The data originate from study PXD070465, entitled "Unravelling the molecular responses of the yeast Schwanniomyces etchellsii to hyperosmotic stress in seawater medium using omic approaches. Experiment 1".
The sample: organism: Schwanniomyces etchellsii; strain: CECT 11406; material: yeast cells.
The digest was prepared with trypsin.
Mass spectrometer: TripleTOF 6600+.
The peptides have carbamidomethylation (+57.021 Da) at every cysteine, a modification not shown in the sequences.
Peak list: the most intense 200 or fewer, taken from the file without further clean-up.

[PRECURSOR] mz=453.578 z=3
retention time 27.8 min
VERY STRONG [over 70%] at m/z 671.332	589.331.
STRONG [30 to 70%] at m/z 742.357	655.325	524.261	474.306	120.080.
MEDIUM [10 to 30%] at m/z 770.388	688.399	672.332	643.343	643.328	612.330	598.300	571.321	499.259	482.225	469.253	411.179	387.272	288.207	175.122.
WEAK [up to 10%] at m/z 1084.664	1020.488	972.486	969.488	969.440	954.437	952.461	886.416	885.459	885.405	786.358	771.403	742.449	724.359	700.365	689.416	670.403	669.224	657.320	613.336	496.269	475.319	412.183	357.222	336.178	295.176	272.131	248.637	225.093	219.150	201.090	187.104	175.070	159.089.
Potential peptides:
1) SHWIFVDSVLR	very strong
PTMs: none
Molecular formula: C64H95N17O16
Explained intensity: 59%
Precursor neutral mass: 1357.712 Da
Peak labels:
imm(F)	120.080
imm(W)	159.089
y1	175.122
y2	288.207
y3	387.272
b3	411.179
b3 isotope	412.183
y4	474.306
a4	496.269
b4	524.261
y5-18	571.321
y5	589.331
b5	671.332
b5 isotope	672.332
y6	688.399
b6	770.388
b8-18	954.437